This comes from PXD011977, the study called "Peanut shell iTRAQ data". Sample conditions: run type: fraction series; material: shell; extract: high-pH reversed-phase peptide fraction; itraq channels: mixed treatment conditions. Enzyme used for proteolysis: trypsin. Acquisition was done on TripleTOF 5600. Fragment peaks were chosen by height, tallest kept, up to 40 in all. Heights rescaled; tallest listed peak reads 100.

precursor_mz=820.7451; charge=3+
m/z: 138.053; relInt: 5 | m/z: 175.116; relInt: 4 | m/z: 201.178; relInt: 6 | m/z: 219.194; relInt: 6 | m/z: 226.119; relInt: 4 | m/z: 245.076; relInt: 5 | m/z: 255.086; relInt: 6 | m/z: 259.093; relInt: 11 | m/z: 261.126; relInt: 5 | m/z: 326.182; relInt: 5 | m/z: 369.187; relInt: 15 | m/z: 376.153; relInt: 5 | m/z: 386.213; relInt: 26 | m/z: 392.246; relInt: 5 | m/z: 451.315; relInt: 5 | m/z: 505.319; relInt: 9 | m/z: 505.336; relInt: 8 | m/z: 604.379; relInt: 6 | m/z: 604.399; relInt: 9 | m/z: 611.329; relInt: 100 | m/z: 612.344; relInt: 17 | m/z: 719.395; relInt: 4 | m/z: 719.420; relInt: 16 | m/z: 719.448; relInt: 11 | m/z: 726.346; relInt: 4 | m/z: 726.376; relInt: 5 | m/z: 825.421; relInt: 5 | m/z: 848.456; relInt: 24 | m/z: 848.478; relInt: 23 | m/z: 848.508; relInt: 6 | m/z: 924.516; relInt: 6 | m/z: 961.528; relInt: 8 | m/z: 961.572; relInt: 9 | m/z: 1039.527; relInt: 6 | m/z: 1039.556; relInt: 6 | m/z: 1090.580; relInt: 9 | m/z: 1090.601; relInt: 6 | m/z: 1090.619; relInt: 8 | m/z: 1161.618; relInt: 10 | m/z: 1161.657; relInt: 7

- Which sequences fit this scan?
  #1 [iTRAQ8plex]-SIVDELEAM[Oxidation]LDVVDPQPGGR	high

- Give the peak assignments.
  175.116: y1
226.119: int(PQ)
245.076: int(DE)
261.126: int(M[Oxidation]L)
369.187: y4-NH3
376.153: int(M[Oxidation]LD)
386.213: y4
392.246: b1
505.336: b2
604.399: b3
611.329: y6
719.420: b4
726.346: y7
825.421: y8
848.456: b5
1039.527: y10
1090.601: b7
1161.618: b8

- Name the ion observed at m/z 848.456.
  The signal at m/z 848.456 corresponds to b5, namely the first 5 residues (SIVDE), charge 1+.

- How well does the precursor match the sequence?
  Calc. m/z 820.7580, error -15.7 ppm.